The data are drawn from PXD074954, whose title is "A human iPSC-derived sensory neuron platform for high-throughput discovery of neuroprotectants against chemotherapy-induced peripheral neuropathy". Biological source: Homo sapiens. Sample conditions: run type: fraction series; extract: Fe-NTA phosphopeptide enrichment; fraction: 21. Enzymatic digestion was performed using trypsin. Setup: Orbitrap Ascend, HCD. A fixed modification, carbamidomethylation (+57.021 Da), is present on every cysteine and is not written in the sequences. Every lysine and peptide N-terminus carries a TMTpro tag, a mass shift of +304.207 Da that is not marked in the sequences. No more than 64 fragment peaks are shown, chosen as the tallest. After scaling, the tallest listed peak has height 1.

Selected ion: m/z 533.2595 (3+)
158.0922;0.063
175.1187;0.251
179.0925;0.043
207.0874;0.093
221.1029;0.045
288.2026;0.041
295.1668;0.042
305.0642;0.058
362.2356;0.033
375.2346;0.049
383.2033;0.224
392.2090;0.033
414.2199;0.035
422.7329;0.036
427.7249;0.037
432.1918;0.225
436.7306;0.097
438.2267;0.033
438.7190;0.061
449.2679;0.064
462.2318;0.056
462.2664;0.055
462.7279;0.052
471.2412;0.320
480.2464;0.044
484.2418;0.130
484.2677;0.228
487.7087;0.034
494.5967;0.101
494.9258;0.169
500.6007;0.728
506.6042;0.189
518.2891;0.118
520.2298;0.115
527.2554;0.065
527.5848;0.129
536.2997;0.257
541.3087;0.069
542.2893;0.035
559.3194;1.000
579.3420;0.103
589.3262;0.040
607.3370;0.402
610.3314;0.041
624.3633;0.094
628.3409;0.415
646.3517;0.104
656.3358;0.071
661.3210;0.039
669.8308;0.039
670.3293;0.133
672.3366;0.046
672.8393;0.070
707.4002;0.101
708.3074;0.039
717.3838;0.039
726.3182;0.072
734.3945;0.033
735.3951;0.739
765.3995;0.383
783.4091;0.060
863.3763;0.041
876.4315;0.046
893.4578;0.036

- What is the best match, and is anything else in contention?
  GSSAQHS[Phospho]PSSLR
Probability: 0.99
Runners-up: n/a

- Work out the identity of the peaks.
  m/z 158.0922: y1-NH3
m/z 175.1187: y1
m/z 288.2026: y2
m/z 305.0642: internal-HS[Phospho]
m/z 362.2356: b1
m/z 375.2346: y3
m/z 383.2033: y7-H3PO4 2+
m/z 427.7249: b6-H2O 2+
m/z 432.1918: y7 2+
m/z 436.7306: b6 2+
m/z 449.2679: b2
m/z 462.2664: y4
m/z 471.2412: b7-H3PO4 2+
m/z 487.7087: y8-NH3 2+
m/z 500.6007: parent-H3PO4 3+
m/z 518.2891: b3-H2O
m/z 520.2298: b7 2+
m/z 527.2554: parent-H2O 3+
m/z 527.5848: parent-NH3 3+
m/z 536.2997: b3
m/z 541.3087: y5-H2O
m/z 542.2893: y5-NH3
m/z 559.3194: y5
m/z 579.3420: a4
m/z 589.3262: b4-H2O
m/z 607.3370: b4
m/z 628.3409: y6-H3PO4
m/z 707.4002: a5
m/z 708.3074: y6-H2O
m/z 717.3838: b5-H2O
m/z 726.3182: y6
m/z 735.3951: b5
m/z 765.3995: y7-H3PO4
m/z 863.3763: y7
m/z 893.4578: y8-H3PO4

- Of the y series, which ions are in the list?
  y1, y2, y3, y4, y5, y6 and y7.